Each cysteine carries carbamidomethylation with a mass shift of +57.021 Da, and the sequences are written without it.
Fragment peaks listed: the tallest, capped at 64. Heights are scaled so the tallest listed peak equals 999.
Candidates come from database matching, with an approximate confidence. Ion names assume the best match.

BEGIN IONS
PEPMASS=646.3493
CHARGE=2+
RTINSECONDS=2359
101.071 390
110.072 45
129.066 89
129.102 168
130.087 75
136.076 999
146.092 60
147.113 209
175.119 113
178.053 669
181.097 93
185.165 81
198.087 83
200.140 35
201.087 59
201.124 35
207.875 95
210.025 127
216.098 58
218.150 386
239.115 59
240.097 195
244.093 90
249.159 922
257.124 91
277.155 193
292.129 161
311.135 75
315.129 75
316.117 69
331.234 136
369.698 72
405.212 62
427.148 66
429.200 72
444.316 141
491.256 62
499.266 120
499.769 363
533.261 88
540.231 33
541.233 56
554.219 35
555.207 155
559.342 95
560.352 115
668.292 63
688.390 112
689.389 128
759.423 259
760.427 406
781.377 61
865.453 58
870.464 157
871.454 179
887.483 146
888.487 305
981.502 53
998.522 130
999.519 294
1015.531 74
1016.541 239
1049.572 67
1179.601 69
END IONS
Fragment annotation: 147.113 [y_1], 218.150 [y_2], 331.234 [y_3], 444.316 [y_4], 559.342 [y_5], 688.390 [y_6], 759.423 [y_7], 887.483 [y_8], 1015.531 [y_9], 277.155 [b_2], 405.212 [b_3], 129.102 [y_1-H2O], 130.087 [y_1-NH3], 200.140 [y_2-H2O], 201.124 [y_2-NH3], 870.464 [y_8-NH3], 998.522 [y_9-NH3], 499.266 [y_9-H2O^2], 249.159 [a_2], 201.087 [internal AE], 257.124 [internal QQ], 292.129 [internal YQ], 429.200 [internal AEDL], 101.071 [Imm-Q], 136.076 [Imm-Y]
Peptide: LYQQAEDLIAK - 99%
Modifications: none
Chemical formula: C58H94N14O19
Calculated mass: 1290.6820 Da
Explained intensity: 51%
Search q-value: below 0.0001
Precursor neutral mass: 1290.684 Da

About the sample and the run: Organism of origin: Amycolatopsis mediterranei S699. The sample: material: cells. Enzyme used for proteolysis: trypsin. The measurements were made on Q Exactive.